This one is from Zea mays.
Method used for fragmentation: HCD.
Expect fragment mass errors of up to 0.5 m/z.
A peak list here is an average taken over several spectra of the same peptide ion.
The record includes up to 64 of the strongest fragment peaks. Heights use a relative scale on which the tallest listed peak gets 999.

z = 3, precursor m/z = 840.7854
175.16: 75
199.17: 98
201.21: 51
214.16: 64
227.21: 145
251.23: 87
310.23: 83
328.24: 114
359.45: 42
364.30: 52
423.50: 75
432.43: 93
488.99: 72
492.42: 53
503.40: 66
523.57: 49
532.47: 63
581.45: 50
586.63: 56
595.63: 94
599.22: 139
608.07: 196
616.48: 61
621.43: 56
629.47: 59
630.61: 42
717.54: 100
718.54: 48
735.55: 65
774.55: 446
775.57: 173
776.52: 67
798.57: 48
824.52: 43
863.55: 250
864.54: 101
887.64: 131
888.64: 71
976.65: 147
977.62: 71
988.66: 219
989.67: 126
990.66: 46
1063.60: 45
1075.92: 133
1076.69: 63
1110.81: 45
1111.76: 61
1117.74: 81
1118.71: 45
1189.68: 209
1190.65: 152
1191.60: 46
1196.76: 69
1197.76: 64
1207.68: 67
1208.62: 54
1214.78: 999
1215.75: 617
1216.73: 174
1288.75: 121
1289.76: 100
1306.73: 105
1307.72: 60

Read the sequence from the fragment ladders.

At charge 3+, a precursor m/z of 840.7854 gives a neutral mass of 2519.334 Da.

y series, C-terminal residue first, counted from water plus a proton (19.018):
y1 175.16: +156.14 = R
y(n) 503.40: +328.24 = an unresolved gap
y(n) 616.48: +113.08 = L/I
y(n) 717.54: +101.06 = T
y(n) 774.55: +57.01 = G
y(n) 887.64: +113.09 = L/I
y(n) 988.66: +101.02 = T
y(n) 1117.74: +129.08 = E
y(n) 1214.78: +97.04 = P
Last y -> MH+ (whole peptide): 1305.56 = an unresolved gap

b series, N-terminal residue first, counted from a proton (1.007):
b2 251.23: +250.22 = a gap that could be C + F, or C + M(+15.99), or H + L/I, or S + Y
b3 364.30: +113.07 = L/I
b4 492.42: +128.12 = K/Q
b5 621.43: +129.01 = E
b6 735.55: +114.12 = N
b7 863.55: +128.00 = K/Q
b8 976.65: +113.10 = L/I
b9 1063.60: +86.95 = S
b11 1207.68: +144.08 = a gap that could be G + S
b12 1306.73: +99.05 = V

These steps get as far as (250.22 Da)L(K/Q)EN(K/Q)LS(144.08 Da)VPETLGTL(328.24 Da)R, leaving the gaps open. Read L as L or I.

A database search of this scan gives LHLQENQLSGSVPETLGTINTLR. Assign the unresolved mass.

250.22 = LH (calculated 250.143)
144.08 = GS (calculated 144.053)
328.24 = NTL (calculated 328.175)
Peptide mass: 2519.334 Da (calculated).

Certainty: 99%
Interpreted peaks: 1214.78 = y11, 1215.75 = y11 13C, 774.55 = y7, 863.55 = b7, 988.66 = y9, 1189.68 = b11-H2O, 608.07 = y11²⁺, 775.57 = y7 13C, 1190.65 = b11-H2O 13C, 976.65 = b8, 887.64 = y8, 989.67 = y9 13C, 1288.75 = b12-H2O, 1306.73 = b12, 864.54 = b7 13C, 717.54 = y6, 1289.76 = b12-H2O 13C, 595.63 = b11-H2O²⁺, 432.43 = b7²⁺, 251.23 = b2, 1117.74 = y10, 175.16 = y1, 488.99 = b8²⁺, 977.62 = b8 13C, 888.64 = y8 13C, 1196.76 = y11-H2O, 1207.68 = b11, 503.40 = y4, 735.55 = b6, 532.47 = b9²⁺, 616.48 = y5, 1307.72 = b12 13C, 621.43 = b5, 1208.62 = b11 13C, 492.42 = b4, 364.30 = b3, 1118.71 = y10 13C, 1063.60 = b9